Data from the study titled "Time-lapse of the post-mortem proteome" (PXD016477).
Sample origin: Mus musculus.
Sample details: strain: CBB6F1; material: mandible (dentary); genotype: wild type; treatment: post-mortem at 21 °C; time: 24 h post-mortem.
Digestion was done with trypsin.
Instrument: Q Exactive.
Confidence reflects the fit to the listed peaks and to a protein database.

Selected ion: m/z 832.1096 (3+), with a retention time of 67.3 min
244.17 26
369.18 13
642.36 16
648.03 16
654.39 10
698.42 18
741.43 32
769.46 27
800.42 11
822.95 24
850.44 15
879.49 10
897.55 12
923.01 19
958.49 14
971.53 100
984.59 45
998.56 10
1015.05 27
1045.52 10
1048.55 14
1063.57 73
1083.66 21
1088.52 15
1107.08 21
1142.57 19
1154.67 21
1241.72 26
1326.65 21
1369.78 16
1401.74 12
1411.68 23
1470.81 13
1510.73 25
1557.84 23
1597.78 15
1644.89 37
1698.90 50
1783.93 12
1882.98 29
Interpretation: PSPSPSPSLSSTQSAVSKAGAGAVVPK 0.99
Intensity explained: 67%; Cleavages seen: 17 of 26; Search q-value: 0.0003; Protein: NADH dehydrogenase [ubiquinone] iron-sulfur protein 7, mitochondrial (Ndufs7, Q9DC70); Position in protein: 36-62; Taxon: Mus musculus; Precursor neutral mass: 2493.307 Da; Cleavage: one end was not made by the enzyme; Order not shown by the fragments: P1-P3, S14-A15, G20-V25, P26-K27
Marked peaks: {"y2": 244.17, "y8": 698.42, "y9": 769.46, "y10": 897.55, "y11": 984.59, "y12": 1083.66, "y14": 1241.72, "y15": 1369.78, "y16": 1470.81, "y17": 1557.84, "y18": 1644.89, "y18^2+": 822.95, "y19^2+": 879.49, "y20^2+": 923.01, "y21^2+": 971.53, "y22^2+": 1015.05, "y23^2+": 1063.57, "y24^2+": 1107.08, "b4": 369.18, "b9": 850.44, "b15": 1411.68, "b16": 1510.73, "b17": 1597.78}